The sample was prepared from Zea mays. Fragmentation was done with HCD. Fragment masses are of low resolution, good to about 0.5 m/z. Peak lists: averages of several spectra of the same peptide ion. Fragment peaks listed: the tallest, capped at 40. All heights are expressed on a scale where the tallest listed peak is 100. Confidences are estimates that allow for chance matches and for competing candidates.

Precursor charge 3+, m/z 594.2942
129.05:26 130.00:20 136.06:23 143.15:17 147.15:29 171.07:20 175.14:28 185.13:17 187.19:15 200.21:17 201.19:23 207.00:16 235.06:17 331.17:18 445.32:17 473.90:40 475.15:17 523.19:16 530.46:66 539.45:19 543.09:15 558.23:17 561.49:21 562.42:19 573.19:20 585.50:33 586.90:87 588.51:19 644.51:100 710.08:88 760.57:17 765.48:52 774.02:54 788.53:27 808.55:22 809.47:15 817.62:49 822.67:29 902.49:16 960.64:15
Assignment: M[Oxidation]SQMDILTGSAGEIRR
Estimated probability: 99%
Close rivals: none close
Modified residues: oxidation on M1; Elemental formula: C71H125N23O26S2; Calculated mass: 1779.8608 Da; Share of listed intensity explained: 55%
What each peak is:
ion	m/z
y1	175.14
a2	207.00
b2	235.06
y2	331.17
y9++ or y13+++	473.90
y10++	530.46
y4	573.19
y11++	586.90
parent-H2O+++	588.51
y12++	644.51
y13++	710.08
y14++	774.02
y7	788.53
y15-H2O++	808.55
y15++	817.62